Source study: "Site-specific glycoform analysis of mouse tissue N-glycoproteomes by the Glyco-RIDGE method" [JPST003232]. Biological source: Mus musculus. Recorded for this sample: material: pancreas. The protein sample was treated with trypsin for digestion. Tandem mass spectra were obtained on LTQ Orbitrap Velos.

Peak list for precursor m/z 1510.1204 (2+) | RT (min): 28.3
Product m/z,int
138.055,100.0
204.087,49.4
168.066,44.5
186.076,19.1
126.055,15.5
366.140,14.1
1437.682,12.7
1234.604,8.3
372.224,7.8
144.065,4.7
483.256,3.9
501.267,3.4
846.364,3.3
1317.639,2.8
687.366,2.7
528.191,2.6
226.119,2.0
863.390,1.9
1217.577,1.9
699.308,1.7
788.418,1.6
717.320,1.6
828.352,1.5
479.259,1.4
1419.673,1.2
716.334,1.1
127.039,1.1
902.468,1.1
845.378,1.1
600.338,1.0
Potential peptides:
  FANNTSVEPQK and an N-glycan of composition HexNAc4Hex6 (+1784.634 Da), position not fixed by the fragments	fairly confident
Matched peaks: 138.055 [oxonium HexNAc fragment], 144.065 [oxonium HexNAc fragment], 168.066 [oxonium HexNAc-2H2O], 186.076 [oxonium HexNAc-H2O], 204.087 [oxonium HexNAc], 226.119 [int PQ], 366.140 [oxonium HexHexNAc], 372.224 [y3], 483.256 [y4-H2O], 501.267 [y4], 528.191 [oxonium Hex2HexNAc], 600.338 [y5], 687.366 [y6], 716.334 [b7-H2O], 717.320 [b7-NH3], 788.418 [y7], 845.378 [b8-H2O], 846.364 [b8-NH3], 863.390 [b8], 902.468 [y8], 1234.604 [Y0], 1437.682 [Y1]